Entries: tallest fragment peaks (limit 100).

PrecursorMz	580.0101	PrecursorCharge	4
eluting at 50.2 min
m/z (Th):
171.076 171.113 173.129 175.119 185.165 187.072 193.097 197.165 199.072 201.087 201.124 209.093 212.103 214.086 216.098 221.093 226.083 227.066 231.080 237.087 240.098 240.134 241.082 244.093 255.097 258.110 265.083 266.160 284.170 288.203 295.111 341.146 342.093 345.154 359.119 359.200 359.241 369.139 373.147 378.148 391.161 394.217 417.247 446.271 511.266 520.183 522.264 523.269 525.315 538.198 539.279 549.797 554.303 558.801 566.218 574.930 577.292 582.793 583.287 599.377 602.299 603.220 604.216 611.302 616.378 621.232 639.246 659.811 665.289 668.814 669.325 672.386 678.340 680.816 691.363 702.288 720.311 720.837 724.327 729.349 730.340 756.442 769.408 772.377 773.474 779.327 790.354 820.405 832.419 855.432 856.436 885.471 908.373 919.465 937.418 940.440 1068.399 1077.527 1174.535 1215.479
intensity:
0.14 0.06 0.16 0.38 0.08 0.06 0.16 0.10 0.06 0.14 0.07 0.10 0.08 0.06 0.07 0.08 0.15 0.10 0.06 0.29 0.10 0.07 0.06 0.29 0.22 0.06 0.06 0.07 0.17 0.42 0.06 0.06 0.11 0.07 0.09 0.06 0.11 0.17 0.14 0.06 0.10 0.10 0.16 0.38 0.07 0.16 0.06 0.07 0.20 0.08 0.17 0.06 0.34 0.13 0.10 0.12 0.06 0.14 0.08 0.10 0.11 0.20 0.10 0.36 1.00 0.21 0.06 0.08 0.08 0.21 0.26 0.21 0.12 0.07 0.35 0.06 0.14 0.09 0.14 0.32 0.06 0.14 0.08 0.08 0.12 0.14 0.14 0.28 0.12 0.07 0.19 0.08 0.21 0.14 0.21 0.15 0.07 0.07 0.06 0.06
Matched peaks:
175.119 y1
288.203 y2
417.247 y3
554.303 y4
691.363 y5
820.405 y6
919.465 y7
539.279 y9^2
582.793 y10^2
611.302 y11^2
668.814 y12^2
790.354 y14^2
244.093 b2
391.161 b3
538.198 b4
639.246 b5
602.299 y11-H2O^2
659.811 y12-H2O^2
724.327 y13-NH3^2
226.083 b2-H2O
227.066 b2-NH3
373.147 b3-H2O
520.183 b4-H2O
621.232 b5-H2O
720.311 b6-H2O
216.098 a2
359.119 DQD internal
Best match: ENFM[Oxidation]TVDQDGSGTVEHHELR (99%)
Modifications: oxidation on M4
Elemental formula: C95H145N29O37S
Calculated mass: 2316.0077 Da
Error: +1.6 ppm
Matched intensity: 35%
Taxon: Homo sapiens
Measured neutral mass: 2316.011 Da

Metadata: The biological source of the sample is Homo sapiens. Experimental condition: material: wound fluid; clinical group: fingertip amputation wound; treatment: silicone finger cap. Enzymatic digestion was performed using trypsin. Measurements were performed with Q Exactive HF as the instrument.